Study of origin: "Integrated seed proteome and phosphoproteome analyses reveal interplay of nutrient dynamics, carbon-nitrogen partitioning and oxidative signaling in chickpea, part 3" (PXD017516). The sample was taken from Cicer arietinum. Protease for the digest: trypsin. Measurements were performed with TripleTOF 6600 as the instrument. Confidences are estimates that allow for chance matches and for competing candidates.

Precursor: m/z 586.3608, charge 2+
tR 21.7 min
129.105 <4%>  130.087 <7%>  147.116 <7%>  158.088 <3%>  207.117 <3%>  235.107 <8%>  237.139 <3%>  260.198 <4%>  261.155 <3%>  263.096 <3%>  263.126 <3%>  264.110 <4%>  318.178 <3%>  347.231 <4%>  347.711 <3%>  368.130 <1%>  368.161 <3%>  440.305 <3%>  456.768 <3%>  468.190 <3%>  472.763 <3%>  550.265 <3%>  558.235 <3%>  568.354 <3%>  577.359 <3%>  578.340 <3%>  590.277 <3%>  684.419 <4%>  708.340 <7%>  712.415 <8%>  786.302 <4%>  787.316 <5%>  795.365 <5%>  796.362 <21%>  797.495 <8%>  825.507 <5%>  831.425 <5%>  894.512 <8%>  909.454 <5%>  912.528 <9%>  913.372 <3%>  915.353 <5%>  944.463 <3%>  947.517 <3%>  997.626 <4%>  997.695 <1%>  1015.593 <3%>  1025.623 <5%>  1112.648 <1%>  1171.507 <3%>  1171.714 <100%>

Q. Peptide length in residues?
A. It has 11 residues.

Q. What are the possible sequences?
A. RVLAQSGLSLK
ID confidence: high, 99%

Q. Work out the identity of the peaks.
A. 130.09 [y1-NH3+], 147.12 [y1+], 260.20 [y2+], 347.23 [y3+], 347.71 [b7-H2O++], 440.31 [b4+], 456.77 [b9++], 568.35 [b5+], 577.36 [parent-H2O++], 684.42 [a7+], 712.42 [b7+], 825.51 [b8+], 894.51 [b9-H2O+], 912.53 [b9+], 997.63 [y10-H2O+], 1025.62 [b10+]

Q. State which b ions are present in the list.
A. b4, b5, b7, b8, b9 and b10.

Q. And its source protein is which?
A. phosphoribosylformylglycinamidine cyclo-ligase (LOC101490723, A0A3Q7XB95), residues 255 to 265 (not unique: other genes encoding it, 1).

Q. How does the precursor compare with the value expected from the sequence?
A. The expected m/z is 586.3615, making the error -1.2 ppm.